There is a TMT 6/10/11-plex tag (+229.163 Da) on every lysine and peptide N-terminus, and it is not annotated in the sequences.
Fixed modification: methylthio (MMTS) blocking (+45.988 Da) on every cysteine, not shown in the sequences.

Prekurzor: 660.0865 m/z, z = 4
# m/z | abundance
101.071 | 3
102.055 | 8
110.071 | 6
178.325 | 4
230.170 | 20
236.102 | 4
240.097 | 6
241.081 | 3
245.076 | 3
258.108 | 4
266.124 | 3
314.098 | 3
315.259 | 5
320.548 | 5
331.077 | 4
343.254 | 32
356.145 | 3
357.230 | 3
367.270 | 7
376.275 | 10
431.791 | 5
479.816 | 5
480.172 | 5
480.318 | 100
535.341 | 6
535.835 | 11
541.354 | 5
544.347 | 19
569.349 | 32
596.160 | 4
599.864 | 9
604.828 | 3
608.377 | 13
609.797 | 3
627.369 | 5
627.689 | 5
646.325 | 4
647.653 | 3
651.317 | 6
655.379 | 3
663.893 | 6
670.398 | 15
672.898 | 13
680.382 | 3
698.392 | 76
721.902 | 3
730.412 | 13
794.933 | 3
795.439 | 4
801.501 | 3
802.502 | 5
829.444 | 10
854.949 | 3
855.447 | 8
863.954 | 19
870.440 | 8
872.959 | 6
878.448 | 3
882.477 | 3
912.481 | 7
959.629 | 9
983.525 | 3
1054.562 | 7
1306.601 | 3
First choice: LPEEPSS(ph)EDEQQPEKK
P(correct): 98%
Modifications: phosphorylation on S7 | Chemical formula: C102[13C]12H185N23[15N]3O42P | Calculated mass: 2636.3191 Da | Precursor mass error: -0.8 ppm | Bond coverage: 14 of 15 | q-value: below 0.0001 | Taxon: Mus musculus | Observed mass: 2636.317 Da | Residues the ladder does not order: P2-E3
Interpreted peaks:
376.275  y1+
367.270  y2++
431.791  y3++
959.629  y4+
480.318  y4++
320.548  y4+++
544.347  y5++
608.377  y6++
672.898  y7++
730.412  y8++
794.933  y9++
343.254  b1+
569.349  b3+
698.392  b4+
795.439  b5+
882.477  b6+
535.341  y5-H2O++
535.835  y5-NH3++
599.864  y6-NH3++
663.893  y7-H2O++
721.902  y8-NH3++
829.444  y10-H3PO4++
872.959  y11-H3PO4++
680.382  b4-H2O+
315.259  a1+
541.354  a3+
670.398  a4+
240.097  EQ-H2O internal
245.076  ED internal
258.108  EQ internal
356.145  PEE internal
596.160  PSS(ph)ED internal
101.071  immonium Q
102.055  immonium E
230.170  whole tag

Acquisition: The sample analysed here came from Mus musculus. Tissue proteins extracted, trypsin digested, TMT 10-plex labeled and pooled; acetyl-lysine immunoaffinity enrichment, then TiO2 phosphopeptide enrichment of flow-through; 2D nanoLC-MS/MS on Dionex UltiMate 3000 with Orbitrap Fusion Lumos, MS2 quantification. Sample details: strain: C57BL/6J; material: quadriceps muscle; extract: TiO2 phosphopeptide enrichment (acetyl-lysine flow-through); sex: female; mixed groups: young, aged, aged + Corylin, pooled reference. enzyme=trypsin. Data acquired on Orbitrap Fusion Lumos.